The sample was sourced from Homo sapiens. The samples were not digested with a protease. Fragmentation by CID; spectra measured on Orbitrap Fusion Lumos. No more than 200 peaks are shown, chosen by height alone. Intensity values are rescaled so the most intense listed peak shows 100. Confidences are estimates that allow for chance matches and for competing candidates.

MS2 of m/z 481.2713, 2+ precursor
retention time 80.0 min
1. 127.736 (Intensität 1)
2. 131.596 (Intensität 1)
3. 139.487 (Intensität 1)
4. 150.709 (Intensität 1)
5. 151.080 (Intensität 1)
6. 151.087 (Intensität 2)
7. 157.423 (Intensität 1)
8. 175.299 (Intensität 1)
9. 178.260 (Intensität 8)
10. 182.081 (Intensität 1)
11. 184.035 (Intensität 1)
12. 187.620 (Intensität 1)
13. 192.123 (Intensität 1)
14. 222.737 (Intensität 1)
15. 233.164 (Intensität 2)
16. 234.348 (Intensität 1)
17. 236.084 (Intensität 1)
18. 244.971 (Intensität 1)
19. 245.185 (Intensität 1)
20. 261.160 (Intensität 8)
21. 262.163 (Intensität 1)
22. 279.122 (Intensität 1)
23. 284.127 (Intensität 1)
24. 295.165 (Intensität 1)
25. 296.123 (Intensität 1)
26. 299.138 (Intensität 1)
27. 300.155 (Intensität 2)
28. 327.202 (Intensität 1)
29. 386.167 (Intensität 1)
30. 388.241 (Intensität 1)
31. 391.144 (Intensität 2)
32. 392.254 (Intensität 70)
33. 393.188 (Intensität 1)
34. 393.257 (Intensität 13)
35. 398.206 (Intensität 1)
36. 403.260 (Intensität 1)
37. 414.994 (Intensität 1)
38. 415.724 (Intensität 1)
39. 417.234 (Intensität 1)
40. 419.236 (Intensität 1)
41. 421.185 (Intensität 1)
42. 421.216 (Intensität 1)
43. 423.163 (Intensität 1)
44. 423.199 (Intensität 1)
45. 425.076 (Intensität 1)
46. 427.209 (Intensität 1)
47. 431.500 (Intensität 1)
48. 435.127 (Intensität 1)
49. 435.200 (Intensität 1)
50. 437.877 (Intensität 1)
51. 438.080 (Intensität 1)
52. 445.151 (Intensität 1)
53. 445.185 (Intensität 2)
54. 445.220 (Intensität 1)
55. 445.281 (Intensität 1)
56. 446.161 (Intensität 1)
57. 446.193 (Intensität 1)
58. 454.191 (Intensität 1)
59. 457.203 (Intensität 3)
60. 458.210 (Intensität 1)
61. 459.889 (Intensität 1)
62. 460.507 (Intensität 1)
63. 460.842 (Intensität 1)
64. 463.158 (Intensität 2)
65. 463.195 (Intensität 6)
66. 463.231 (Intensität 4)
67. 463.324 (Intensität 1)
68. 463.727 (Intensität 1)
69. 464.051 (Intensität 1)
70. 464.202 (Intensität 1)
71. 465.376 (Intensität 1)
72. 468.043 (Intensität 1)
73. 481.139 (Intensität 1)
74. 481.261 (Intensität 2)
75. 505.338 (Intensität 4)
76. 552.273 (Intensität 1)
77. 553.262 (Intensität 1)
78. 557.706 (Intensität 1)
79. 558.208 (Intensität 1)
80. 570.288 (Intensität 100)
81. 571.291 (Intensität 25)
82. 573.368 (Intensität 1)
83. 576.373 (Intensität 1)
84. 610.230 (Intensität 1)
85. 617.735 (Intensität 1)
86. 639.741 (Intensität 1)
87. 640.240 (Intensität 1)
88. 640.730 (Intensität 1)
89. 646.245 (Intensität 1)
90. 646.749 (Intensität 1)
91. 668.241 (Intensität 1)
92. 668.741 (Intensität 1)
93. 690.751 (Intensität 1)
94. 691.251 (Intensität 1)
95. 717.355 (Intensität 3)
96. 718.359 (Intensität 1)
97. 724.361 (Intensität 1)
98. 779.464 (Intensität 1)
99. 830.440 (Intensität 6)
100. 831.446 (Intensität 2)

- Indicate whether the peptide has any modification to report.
  None to report.

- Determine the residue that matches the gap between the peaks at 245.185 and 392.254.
  Measured gap 147.069 versus residue mass 147.068: a match to phenylalanine (F).

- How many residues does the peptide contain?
  The peptide is 9 residues long.

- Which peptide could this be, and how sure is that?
  AGQEAIFIL (prob. 98%)

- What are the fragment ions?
    233.164 IF-CO internal
  245.185 y2
  261.160 IF internal
  262.163 IF internal iso1
  386.167 b4
  392.254 y3
  393.257 y3 iso1
  445.281 AIFI internal
  457.203 b5
  458.210 b5 iso1
  505.338 y4
  552.273 b6-H2O
  553.262 b6-NH3
  570.288 b6
  571.291 b6 iso1
  576.373 y5
  717.355 b7
  718.359 b7 iso1
  830.440 b8
  831.446 b8 iso1